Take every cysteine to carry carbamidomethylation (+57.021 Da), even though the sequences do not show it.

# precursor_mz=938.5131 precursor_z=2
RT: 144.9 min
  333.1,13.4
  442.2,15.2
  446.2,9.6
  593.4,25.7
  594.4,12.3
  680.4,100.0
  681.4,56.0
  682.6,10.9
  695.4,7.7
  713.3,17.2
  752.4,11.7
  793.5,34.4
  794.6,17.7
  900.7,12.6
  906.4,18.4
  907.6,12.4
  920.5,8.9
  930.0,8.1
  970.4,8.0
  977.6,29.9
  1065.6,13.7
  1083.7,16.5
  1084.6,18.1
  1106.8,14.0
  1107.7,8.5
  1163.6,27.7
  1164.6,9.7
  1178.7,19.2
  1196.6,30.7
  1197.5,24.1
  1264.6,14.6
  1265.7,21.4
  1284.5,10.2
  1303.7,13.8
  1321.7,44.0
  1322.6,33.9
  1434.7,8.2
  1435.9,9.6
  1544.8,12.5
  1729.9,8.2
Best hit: AIQELGTGEALISFLDAK
Confidence: very high, 99%
Other contenders: -
Elemental formula: C84H138N20O28
Error: +6.8 ppm
Explained intensity: 83%
Backbone bonds with an ion: 13 of 17
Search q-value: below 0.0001
Species: Escherichia coli
Order taken from the database: A1-E4, D16-A17
Interpreted peaks: 333.1 is y3, 446.2 is y4, 593.4 is y5, 680.4 is y6, 793.5 is y7, 906.4 is y8, 977.6 is y9, 1106.8 is y10, 1163.6 is y11, 1264.6 is y12, 1321.7 is y13, 1434.7 is y14, 442.2 is b4, 713.3 is b7, 970.4 is b10, 1196.6 is b12, 1729.9 is b17, 1303.7 is y13-H2O, 695.4 is b7-H2O, 752.4 is b8-H2O, 1065.6 is b11-H2O, 1178.7 is b12-H2O, 1265.7 is b13-H2O, 681.4 is y6 M+1, 794.6 is y7 M+1, 1107.7 is y10 M+1, 1164.6 is y11 M+1, 1197.5 is b12 M+1, 1322.6 is y13 M+1

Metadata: The sample was taken from Escherichia coli. Peptides were produced with trypsin as the protease. Spectra were recorded on LTQ Orbitrap Elite using CID fragmentation. MS2 resolution: low (0.5 m/z tolerance).